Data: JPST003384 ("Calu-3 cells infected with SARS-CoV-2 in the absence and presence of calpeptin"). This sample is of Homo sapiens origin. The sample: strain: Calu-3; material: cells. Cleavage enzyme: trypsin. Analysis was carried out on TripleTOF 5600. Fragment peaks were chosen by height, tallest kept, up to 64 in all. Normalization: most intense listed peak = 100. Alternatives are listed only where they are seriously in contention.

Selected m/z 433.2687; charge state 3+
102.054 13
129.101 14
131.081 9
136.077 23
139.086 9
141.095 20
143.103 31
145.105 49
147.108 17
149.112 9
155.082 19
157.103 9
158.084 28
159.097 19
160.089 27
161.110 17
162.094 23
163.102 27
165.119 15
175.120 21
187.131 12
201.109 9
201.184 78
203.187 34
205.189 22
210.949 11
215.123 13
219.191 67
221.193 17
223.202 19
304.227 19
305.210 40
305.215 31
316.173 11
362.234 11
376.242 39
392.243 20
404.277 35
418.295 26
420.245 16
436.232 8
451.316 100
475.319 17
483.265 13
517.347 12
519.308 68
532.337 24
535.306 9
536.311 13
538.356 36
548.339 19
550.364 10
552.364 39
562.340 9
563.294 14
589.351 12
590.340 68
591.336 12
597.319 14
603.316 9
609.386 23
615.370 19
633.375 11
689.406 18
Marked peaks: 451.316 [y1], 538.356 [y2], 609.386 [y3], 404.277 [b1], 519.308 [b2], 590.340 [b3], 689.406 [b4], 562.340 [a3], 305.210 [cleaved tag]
First choice: (+304.21)-VDAVASK(+304.21)
Reliability: confident
Molecular formula: C43[13C]14H100N14[15N]2O17 | Calculated monoisotopic mass: 1296.7863 Da | Share of listed intensity explained: 26% | Bonds covered: 6 of 6 | Observed mass: 1296.784 Da | Order not fixed by the main ion series: none